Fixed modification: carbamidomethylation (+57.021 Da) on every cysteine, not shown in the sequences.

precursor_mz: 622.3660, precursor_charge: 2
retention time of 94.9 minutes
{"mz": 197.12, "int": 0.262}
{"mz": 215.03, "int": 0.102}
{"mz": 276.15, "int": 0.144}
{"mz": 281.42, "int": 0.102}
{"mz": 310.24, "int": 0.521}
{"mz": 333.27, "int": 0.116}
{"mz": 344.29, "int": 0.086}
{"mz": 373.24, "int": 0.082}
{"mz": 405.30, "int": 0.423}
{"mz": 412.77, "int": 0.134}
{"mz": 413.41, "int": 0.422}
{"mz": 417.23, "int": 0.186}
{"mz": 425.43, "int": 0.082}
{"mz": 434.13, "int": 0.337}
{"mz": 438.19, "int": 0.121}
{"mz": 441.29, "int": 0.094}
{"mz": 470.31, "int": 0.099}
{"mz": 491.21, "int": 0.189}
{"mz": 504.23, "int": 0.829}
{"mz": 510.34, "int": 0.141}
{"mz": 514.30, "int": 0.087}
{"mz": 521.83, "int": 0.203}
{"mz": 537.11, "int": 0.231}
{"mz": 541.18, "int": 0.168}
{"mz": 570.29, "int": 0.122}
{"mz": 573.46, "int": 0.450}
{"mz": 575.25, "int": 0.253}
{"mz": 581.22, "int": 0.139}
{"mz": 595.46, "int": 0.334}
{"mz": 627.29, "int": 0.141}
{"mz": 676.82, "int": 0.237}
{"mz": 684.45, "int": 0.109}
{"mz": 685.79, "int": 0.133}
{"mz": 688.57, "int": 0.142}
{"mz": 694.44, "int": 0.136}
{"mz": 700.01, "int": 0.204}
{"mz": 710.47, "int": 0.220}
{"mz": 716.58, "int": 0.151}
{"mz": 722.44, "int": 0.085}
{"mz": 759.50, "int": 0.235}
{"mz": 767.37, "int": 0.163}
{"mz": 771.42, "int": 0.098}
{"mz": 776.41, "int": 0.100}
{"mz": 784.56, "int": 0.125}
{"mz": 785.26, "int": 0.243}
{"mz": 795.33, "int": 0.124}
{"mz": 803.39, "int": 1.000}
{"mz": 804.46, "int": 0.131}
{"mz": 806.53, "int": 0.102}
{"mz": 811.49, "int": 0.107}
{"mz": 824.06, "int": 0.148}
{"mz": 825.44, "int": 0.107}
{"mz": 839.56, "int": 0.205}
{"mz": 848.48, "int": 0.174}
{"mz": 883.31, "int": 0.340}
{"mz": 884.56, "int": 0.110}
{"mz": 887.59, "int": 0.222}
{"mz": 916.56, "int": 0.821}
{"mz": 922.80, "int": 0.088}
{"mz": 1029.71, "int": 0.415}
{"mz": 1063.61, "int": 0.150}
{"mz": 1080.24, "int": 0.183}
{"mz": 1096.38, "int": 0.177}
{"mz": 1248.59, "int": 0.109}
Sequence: ITLLS(+27.99)ALVETR - 75%; else something else - 25%
Observed mass: 1242.717 Da
Interpreted peaks:
mz,ion
197.12,b2-H2O+
215.03,b2+
276.15,y2+
310.24,b3-H2O+
405.30,y3+
413.41,a4+
441.29,b4+
504.23,y4+
627.29,b6+
688.57,y6+
722.44,b7-H2O+
803.39,y7+
804.46,y7+ iso1
839.56,b8+
916.56,y8+
1029.71,y9+

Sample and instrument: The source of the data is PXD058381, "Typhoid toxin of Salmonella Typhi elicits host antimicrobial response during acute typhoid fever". The origin of the sample is Homo sapiens. Sample details: material: blood plasma, immunodepleted of 14 abundant proteins. Enzyme used for proteolysis: trypsin. Measured on LTQ Orbitrap Elite (CID). MS2 resolution: low (0.5 m/z tolerance).